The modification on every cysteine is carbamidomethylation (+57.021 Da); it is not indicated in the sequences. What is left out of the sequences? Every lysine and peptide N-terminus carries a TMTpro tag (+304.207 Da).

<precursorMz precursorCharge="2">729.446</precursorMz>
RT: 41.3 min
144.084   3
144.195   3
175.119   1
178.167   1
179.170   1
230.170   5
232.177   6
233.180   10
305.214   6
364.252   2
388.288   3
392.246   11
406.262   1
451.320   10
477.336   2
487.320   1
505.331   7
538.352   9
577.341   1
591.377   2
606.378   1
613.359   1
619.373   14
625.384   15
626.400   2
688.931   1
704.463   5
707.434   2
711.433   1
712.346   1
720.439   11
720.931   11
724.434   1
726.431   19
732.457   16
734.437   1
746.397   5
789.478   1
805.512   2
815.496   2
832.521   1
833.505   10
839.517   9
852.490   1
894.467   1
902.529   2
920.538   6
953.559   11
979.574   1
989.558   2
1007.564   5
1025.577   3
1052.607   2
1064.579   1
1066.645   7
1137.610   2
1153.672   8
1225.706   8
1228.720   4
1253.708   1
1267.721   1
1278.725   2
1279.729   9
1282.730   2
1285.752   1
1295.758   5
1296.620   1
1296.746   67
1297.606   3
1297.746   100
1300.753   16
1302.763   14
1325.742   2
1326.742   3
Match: SLNLTSSK
Confidence in the match: 99%
Modifications: only the fixed ones
Formula: C51[13C]14H114N12[15N]4O20
Theoretical neutral mass: 1456.8746 Da
Intensity explained: 39%
Bonds covered: 7 of 7
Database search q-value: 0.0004
Source protein: Neurofibromin (Nf1, Q04690)
Location: 1563-1570
Species: Mus musculus
Measured neutral mass: 1456.877 Da
Termini: one end was not made by the enzyme
Explained peaks:
mz,ion
451.320,y1
538.352,y2
625.384,y3
726.431,y4
839.517,y5
953.559,y6
1066.645,y7
392.246,b1
505.331,b2
619.373,b3
732.457,b4
833.505,b5
920.538,b6
1007.564,b7
487.320,b2-H2O
815.496,b5-H2O
902.529,b6-H2O
989.558,b7-H2O
364.252,a1
477.336,a2
591.377,a3
704.463,a4
805.512,a5
979.574,a7
720.439,p-H2O++
720.931,p-NH3++
305.214,whole tag

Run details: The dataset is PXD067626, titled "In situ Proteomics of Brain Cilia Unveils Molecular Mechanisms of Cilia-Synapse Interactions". Organism: Mus musculus. enzyme=trypsin. The experiment used HCD for fragmentation.